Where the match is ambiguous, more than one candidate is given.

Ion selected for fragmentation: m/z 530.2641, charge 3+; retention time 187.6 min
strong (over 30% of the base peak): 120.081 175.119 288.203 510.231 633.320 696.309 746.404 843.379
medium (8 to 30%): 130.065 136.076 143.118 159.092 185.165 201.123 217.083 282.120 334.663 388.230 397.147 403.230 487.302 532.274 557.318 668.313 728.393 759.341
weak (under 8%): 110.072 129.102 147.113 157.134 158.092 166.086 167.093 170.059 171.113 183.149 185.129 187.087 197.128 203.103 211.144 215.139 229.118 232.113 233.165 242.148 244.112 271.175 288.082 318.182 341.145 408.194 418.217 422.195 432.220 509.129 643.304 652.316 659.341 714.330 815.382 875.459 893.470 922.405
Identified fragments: 175.119 is y1 +R | 288.203 is y2 +I | 403.230 is y3 +D | 532.274 is y4 +E | 633.320 is y5 +T | 746.404 is y6 +L | 893.470 is y7 +F | 282.120 is b2 +[+57.0215]-SH | 397.147 is b3 +D | 510.231 is b4 +L | 696.309 is b5 +W | 843.379 is b6 +F | 422.195 is b6^2 | 158.092 is y1-NH3 | 271.175 is y2-NH3 | 728.393 is y6-H2O | 875.459 is y7-H2O | 668.313 is a5 | 815.382 is a6 | 197.128 is internal LT-H2O | 201.123 is internal DL-CO | 215.139 is internal LT | 229.118 is internal DL | 110.072 is H immonium | 120.081 is F immonium | 159.092 is W immonium
ID: [+57.0215]-SHDLWFLTEDIR
Assignment confidence: 0.65
Alternative assignments: SH[+57.0215]DLWFLTEDIR (confidence 0.10)
The fragments leave the site open.
Precursor neutral mass: 1587.770 Da

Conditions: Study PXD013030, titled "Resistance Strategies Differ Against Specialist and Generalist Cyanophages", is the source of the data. Protein cleavage by trypsin. Fragmentation: HCD; instrument: Q Exactive.